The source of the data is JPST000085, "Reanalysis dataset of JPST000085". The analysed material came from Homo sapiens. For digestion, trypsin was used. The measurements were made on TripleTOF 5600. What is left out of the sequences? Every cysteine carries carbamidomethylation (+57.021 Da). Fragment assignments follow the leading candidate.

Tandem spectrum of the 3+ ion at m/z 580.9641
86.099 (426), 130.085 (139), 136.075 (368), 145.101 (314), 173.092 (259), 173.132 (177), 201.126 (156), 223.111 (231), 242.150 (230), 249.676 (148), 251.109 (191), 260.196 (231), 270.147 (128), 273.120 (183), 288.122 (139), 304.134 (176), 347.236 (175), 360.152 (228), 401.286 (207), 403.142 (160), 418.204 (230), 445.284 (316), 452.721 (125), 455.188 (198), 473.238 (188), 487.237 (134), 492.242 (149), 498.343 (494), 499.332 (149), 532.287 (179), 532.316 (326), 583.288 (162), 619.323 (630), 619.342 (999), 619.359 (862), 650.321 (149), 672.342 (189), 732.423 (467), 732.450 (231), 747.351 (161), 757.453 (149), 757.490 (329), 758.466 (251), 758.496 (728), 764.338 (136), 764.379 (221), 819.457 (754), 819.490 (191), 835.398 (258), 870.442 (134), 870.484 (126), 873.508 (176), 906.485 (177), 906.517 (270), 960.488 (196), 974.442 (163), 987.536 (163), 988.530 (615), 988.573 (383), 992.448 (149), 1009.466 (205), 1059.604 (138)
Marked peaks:
imm(L/I) 86.099
y(1)-NH3+ 130.085
imm(Y) 136.075
a(2)+ 223.111
y(2)+ 260.196
int(SAN) 273.120
int(NASS) 360.152
y(4)+ 445.284
b(4)+ 492.242
y(5)+ 532.316
y(6)+ 619.342
b(6)+ 650.321
y(7)+ 732.423
y(8)+ 819.457
b(8)+ 835.398
y(9)+ 906.485
y(10)-NH3+ 960.488
b(10)-NH3+ 992.448
b(10)+ 1009.466
Ranked matches:
* YSLQSANASSLSSGQLK [99%]
Mods: none; Molecular formula: C73H121N21O28; Precursor error: +0.8 ppm; Explained intensity: 36%; Bonds covered: 9 of 16; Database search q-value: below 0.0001; Organism: Homo sapiens; Order taken from the database: Y1-Q4, S5-A6, N7-A8, G14-Q15, L16-K17